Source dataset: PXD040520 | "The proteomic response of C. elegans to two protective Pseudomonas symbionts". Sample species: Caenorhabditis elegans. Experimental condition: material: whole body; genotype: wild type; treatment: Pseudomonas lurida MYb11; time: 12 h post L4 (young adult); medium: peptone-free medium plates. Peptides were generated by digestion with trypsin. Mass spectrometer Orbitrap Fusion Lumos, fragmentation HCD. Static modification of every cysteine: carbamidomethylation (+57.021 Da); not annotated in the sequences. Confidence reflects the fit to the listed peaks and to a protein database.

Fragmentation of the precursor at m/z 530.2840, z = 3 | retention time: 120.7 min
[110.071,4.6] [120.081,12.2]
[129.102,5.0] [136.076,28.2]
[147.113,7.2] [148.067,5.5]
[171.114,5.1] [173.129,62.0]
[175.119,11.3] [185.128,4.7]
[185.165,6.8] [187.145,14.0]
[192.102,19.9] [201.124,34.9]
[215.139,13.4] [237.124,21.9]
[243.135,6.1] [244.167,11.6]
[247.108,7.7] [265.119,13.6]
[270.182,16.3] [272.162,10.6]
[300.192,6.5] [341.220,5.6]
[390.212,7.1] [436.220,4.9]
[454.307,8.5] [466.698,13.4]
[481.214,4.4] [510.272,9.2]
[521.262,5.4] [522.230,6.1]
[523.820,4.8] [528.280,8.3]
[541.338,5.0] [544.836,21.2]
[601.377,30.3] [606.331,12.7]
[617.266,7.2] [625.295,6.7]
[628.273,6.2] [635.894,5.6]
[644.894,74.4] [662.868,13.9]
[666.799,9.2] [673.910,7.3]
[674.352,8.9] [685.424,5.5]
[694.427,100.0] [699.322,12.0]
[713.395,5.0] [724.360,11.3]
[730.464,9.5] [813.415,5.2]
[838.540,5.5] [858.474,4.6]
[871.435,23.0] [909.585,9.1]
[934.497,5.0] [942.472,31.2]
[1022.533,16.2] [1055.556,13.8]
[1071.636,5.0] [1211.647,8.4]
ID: YTIGVIAFVDHEPK, probability 99%
Precursor mass error: +0.3 ppm; Intensity explained: 33%; Bond coverage: 11 of 13; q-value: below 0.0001; Source protein: Fibronectin type-III domain-containing protein (let-805, Q9UB28); Species: Caenorhabditis elegans; Neutral mass: 1587.830 Da
Matched peaks:
- 942.472: y8
- 136.076: imm Y
- 871.435: y7
- 237.124: a2
- 270.182: internal IGV
- 662.868: y12 2+
- 1055.556: y9
- 265.119: b2
- 606.331: y11 2+
- 120.081: imm F
- 244.167: y2
- 724.360: y6
- 272.162: internal TIG
- 510.272: y4
- 1211.647: y11
- 528.280: y9 2+
- 247.108: b2-H2O
- 147.113: y1
- 625.295: y5
- 341.220: internal GVIA
- 713.395: y13 2+
- 129.102: y1-H2O
- 436.220: y7 2+
- 110.071: imm H
Probable second peptide in the scan: LEDALHAALLSPPLK (3+), giving b2 243.135, y4 454.307, y5 541.338, y8 838.540, y9 909.585, b9 934.497